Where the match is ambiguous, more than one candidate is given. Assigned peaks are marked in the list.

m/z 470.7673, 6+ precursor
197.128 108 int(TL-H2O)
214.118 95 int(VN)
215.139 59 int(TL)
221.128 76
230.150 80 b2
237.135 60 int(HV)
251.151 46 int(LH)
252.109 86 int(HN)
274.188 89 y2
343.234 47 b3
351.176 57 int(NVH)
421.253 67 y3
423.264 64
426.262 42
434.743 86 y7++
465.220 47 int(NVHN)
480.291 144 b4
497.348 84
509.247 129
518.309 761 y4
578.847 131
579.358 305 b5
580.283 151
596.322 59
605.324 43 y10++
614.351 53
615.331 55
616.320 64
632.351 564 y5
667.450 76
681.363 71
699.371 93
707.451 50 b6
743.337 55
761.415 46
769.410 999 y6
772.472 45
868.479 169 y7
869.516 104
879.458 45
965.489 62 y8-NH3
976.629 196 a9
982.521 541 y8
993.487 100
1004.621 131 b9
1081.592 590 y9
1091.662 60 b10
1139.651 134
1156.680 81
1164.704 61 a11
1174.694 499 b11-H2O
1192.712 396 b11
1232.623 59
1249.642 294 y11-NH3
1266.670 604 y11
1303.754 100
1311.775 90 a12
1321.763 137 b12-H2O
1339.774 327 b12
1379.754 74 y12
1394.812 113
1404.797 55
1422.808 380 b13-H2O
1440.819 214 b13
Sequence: TKLHVKPSISTFTLGQVNVHNPFVR
P(correct): 99%
Modifications: none
Monoisotopic mass: 2818.5606 Da
Precursor error: -0.2 ppm
Protein: Vitellogenin (NEMVEDRAFT_v1g205229, A7S177)
Species: Nematostella vectensis
Measured neutral mass: 2818.560 Da
Stretches of unproven order: T1-K2, P7-I9, V24-R25

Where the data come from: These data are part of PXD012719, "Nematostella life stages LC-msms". The sample was obtained from Nematostella vectensis. The digest was prepared with trypsin. MS used: Q Exactive. Multiply charged fragments may be listed at their singly charged m/z, since the data were charge-deconvoluted.